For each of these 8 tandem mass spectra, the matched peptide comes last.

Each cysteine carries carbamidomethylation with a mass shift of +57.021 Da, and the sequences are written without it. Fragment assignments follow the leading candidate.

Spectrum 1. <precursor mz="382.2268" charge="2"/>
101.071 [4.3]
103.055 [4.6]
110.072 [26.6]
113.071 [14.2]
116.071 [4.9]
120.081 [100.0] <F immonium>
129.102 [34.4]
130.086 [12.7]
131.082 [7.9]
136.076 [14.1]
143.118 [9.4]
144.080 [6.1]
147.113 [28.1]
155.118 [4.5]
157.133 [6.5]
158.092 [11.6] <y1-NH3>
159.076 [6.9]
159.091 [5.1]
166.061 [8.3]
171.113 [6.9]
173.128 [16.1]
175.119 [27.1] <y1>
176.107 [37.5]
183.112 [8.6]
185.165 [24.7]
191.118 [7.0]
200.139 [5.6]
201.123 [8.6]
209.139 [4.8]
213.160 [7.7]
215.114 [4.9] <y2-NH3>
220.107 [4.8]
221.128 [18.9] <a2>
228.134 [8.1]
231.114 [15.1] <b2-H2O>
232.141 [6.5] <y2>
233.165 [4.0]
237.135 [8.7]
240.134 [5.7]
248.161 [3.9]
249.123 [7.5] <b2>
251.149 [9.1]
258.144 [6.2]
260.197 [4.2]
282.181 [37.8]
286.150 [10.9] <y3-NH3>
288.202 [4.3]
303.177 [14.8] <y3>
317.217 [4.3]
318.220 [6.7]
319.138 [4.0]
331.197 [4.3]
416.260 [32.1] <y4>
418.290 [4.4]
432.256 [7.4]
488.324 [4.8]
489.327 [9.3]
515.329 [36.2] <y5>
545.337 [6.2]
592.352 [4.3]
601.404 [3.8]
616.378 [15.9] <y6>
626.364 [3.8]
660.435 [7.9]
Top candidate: FTVLAGR
Chance of being right: 0.99
PTMs: none; Calculated mass: 762.4388 Da; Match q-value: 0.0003; Protein's organism: Neurospora crassa

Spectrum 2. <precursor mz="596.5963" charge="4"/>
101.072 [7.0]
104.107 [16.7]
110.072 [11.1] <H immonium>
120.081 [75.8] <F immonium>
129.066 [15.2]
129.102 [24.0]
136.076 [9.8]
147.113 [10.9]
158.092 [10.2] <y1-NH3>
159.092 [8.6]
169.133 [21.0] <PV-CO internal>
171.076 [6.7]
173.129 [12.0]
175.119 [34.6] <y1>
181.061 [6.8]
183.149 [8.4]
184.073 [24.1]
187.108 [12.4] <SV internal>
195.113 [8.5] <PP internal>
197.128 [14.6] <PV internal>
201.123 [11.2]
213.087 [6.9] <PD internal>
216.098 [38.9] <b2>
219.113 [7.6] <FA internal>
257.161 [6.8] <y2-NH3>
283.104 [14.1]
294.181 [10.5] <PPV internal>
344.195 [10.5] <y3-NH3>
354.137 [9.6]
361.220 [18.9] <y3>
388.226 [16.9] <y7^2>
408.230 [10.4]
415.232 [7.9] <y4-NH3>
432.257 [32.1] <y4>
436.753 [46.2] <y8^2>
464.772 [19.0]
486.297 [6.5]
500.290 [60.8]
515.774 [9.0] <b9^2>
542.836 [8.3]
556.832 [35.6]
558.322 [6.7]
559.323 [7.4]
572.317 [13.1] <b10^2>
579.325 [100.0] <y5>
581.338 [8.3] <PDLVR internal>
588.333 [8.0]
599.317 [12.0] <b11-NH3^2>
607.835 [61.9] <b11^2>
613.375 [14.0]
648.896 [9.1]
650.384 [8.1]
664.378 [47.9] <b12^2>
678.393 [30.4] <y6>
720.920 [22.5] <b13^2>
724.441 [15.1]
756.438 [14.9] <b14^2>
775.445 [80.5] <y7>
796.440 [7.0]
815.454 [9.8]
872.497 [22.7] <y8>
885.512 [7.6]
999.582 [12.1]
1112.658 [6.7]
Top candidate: TNPDLVRPHLALLAPPVFASVR
Chance of being right: 0.99
PTMs: none; Calculated mass: 2382.3536 Da; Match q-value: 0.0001; Protein's organism: Neurospora crassa

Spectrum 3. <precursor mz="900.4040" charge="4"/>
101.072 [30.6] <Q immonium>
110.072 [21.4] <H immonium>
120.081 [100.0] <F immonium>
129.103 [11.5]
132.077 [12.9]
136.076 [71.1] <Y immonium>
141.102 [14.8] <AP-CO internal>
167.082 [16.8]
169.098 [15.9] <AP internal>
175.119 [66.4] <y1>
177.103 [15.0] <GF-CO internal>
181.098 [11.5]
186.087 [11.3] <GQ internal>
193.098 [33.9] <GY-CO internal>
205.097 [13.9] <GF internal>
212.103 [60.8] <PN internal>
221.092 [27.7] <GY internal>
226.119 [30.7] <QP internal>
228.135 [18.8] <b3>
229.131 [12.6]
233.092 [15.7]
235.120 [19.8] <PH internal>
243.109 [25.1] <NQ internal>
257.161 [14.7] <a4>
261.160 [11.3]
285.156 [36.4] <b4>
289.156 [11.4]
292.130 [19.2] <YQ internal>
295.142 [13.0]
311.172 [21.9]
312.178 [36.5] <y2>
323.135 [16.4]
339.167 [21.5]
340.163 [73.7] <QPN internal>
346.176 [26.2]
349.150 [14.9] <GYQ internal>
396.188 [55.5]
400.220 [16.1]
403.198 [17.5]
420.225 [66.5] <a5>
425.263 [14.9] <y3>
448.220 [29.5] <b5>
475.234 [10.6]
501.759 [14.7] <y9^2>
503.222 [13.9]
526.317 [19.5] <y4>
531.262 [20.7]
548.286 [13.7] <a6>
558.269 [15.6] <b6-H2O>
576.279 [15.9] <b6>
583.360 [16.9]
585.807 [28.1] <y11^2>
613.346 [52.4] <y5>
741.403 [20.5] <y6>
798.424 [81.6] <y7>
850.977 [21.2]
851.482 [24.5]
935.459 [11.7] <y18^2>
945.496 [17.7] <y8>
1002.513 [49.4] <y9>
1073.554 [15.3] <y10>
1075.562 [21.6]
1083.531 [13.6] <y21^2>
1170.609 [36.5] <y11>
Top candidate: GGLGYQPNQYGMS(ph)PQAPHGYASSPAGFGQSTLHR
Chance of being right: 0.95
PTMs: phosphorylation on S13; Calculated mass: 3597.5885 Da; Protein's organism: Neurospora crassa

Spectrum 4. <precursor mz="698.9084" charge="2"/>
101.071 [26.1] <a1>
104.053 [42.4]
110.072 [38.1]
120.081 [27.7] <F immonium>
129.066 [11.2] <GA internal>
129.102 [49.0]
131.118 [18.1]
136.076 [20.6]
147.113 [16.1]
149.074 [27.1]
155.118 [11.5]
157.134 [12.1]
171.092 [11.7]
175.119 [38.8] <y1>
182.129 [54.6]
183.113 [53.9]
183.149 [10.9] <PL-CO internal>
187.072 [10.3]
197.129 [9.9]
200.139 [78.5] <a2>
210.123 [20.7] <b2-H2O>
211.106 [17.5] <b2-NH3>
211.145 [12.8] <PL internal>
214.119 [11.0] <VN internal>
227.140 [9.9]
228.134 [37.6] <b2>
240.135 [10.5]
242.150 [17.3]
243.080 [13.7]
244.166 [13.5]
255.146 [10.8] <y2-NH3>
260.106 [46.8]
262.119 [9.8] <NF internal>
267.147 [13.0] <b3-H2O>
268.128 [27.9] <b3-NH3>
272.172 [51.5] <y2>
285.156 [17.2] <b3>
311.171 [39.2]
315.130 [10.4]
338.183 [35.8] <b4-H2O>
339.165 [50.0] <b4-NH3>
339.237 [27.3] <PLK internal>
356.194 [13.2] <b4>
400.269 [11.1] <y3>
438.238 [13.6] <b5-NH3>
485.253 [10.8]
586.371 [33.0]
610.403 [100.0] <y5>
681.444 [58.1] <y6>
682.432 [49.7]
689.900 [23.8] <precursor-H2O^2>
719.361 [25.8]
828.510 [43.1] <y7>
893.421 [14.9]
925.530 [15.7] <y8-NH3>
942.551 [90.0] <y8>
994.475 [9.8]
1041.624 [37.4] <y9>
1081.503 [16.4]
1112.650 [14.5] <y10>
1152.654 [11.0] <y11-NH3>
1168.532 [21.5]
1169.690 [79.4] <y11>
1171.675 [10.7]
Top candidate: QVGAVNFAPLKPR
Chance of being right: 0.99
PTMs: none; Calculated mass: 1395.7987 Da; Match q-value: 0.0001; Protein's organism: Neurospora crassa

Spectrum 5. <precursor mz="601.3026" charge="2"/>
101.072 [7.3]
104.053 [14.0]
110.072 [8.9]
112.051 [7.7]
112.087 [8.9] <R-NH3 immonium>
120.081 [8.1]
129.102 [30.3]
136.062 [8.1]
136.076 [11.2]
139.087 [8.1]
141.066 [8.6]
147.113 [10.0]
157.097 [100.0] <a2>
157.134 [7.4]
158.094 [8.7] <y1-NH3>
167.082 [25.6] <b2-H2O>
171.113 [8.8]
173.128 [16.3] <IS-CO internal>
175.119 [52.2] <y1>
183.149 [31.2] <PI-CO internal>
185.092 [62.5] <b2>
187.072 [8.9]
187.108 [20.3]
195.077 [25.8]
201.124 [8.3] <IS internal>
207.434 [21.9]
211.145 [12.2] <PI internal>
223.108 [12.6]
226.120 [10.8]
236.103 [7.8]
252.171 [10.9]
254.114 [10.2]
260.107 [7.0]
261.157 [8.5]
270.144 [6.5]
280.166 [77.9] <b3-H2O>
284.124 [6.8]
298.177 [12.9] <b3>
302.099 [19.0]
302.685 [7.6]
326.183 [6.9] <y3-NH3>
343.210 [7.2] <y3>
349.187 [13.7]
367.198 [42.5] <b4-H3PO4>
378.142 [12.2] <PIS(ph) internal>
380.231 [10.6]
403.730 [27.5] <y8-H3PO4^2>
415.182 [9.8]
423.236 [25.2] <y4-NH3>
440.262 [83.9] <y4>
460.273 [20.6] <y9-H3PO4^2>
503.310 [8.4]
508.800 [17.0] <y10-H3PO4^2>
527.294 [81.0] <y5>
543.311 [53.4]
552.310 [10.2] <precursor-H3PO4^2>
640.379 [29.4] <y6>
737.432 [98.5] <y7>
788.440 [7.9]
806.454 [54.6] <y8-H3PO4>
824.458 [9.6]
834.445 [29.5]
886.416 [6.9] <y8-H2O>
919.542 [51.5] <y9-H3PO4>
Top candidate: SPIS(ph)PISPPAR
Chance of being right: 0.99
PTMs: phosphorylation on S4; Calculated mass: 1200.5904 Da; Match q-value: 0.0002; Protein's organism: Neurospora crassa

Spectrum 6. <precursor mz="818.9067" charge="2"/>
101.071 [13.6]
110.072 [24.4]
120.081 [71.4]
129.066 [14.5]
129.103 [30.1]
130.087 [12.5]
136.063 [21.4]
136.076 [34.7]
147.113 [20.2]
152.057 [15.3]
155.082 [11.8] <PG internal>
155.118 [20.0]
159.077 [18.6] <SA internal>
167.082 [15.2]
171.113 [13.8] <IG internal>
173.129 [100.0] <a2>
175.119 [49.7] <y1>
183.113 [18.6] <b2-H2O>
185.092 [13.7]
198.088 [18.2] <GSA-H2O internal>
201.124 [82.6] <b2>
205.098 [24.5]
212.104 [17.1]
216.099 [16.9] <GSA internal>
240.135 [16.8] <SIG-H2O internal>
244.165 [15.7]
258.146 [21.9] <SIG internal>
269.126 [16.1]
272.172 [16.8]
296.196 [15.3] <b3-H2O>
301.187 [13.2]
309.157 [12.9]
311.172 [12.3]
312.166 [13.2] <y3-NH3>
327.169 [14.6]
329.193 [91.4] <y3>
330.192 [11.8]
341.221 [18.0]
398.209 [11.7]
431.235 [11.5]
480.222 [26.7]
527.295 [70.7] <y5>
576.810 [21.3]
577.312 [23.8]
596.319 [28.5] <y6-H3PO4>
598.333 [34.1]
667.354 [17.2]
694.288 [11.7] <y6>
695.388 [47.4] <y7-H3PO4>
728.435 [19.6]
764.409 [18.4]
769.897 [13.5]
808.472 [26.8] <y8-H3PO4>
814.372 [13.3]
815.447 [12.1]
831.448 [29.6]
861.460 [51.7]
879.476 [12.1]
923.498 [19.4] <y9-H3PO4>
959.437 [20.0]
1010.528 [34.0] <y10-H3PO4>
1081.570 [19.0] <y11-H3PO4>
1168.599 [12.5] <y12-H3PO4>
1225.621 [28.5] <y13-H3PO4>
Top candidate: LSIGSASDIVS(ph)PTPGR
Chance of being right: 0.90
PTMs: phosphorylation on S11; Calculated mass: 1635.7869 Da; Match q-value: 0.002; Protein's organism: Neurospora crassa

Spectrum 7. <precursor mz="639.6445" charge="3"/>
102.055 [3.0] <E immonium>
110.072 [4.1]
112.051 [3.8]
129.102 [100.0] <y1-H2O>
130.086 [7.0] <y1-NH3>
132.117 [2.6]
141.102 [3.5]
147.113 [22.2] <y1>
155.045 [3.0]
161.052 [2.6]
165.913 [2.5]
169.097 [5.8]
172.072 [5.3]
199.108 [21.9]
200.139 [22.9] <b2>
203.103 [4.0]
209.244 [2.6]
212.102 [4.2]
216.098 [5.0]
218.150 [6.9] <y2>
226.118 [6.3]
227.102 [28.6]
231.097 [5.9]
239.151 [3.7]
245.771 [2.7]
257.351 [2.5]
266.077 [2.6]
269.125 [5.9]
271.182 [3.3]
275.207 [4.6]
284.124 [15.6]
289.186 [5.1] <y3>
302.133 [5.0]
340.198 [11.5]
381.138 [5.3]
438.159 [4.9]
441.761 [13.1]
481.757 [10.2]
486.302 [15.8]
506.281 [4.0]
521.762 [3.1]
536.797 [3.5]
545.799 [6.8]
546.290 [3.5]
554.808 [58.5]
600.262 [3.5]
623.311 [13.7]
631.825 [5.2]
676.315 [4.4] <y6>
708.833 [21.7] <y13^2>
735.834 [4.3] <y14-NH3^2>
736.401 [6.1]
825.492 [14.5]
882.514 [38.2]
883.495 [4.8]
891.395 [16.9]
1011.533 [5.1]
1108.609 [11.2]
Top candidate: AKTEAPADNKTNEEEAAK
Chance of being right: 0.90
PTMs: none; Calculated mass: 1915.9123 Da; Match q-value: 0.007; Protein's organism: Neurospora crassa

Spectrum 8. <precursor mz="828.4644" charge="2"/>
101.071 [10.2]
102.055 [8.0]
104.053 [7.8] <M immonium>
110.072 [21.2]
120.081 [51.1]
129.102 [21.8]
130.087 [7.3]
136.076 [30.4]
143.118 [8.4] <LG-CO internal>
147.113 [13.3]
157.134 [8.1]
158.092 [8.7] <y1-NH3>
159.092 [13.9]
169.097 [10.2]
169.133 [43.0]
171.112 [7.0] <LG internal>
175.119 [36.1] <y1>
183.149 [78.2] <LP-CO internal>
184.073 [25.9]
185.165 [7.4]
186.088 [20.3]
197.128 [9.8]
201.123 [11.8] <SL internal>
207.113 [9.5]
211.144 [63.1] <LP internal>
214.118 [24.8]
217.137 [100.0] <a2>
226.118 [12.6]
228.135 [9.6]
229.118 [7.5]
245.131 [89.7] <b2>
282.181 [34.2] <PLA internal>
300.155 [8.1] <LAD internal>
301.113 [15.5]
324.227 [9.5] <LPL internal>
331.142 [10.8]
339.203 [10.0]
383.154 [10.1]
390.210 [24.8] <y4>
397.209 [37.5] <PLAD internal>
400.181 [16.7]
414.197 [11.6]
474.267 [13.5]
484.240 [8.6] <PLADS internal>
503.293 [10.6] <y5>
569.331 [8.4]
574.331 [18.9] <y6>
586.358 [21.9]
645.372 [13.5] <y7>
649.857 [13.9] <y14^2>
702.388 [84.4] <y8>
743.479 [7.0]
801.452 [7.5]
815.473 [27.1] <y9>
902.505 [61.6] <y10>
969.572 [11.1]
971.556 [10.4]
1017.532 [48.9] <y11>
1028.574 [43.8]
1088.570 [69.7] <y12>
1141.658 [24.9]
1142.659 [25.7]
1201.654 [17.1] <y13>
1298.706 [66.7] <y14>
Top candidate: IMLPLADSLGAAIGASR
Chance of being right: 0.99
PTMs: none; Calculated mass: 1654.9076 Da; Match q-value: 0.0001; Protein's organism: Neurospora crassa

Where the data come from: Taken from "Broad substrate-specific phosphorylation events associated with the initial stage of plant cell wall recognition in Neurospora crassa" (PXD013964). In terms of species, the sample is from Neurospora crassa. Proteolysis: trypsin. Instrument of acquisition: Q Exactive.